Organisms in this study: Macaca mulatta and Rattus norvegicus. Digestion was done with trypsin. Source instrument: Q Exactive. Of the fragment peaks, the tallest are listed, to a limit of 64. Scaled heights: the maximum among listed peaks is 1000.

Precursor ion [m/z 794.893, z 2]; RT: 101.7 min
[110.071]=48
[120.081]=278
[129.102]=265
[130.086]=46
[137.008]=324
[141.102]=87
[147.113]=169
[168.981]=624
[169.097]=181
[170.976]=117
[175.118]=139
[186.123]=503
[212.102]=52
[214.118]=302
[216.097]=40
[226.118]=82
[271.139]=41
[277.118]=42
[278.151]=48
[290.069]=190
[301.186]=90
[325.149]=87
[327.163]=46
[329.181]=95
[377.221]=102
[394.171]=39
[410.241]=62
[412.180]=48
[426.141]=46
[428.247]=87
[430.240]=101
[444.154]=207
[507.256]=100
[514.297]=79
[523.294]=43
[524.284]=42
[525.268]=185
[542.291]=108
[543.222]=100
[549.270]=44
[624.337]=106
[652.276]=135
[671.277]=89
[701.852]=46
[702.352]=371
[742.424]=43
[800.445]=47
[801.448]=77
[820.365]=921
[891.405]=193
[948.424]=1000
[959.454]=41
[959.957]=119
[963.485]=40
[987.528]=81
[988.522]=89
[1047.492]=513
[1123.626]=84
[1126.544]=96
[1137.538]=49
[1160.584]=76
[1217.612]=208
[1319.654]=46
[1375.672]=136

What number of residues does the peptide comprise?
Length: 17 residues.

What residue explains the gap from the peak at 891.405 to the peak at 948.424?
A gap of 57.019 fits glycine (G), residue mass 57.021.

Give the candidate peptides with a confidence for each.
NVGTGLVGAPACGDVMK (confidence 99%)

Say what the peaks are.
948.424,y10
820.365,y8
1047.492,y11
186.123,a2
214.118,b2
129.102,y1-18
1217.612,y13
444.154,int PACGD
891.405,y9
525.268,b6-17
169.097,int AP
147.113,y1
1375.672,y15
652.276,y6
542.291,b6
624.337,b7-17
377.221,y3
543.222,int PACGDV
329.181,int GTGL
141.102,int AP-28
226.118,int GAP
514.297,a6
1160.584,y12
412.180,b5-17
278.151,y2
130.086,y1-17
549.270,y5
524.284,b6-18
271.139,b3
216.097,int GTG

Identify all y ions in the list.
y1, y2, y3, y5, y6, y8, y9, y10, y11, y12, y13 and y15.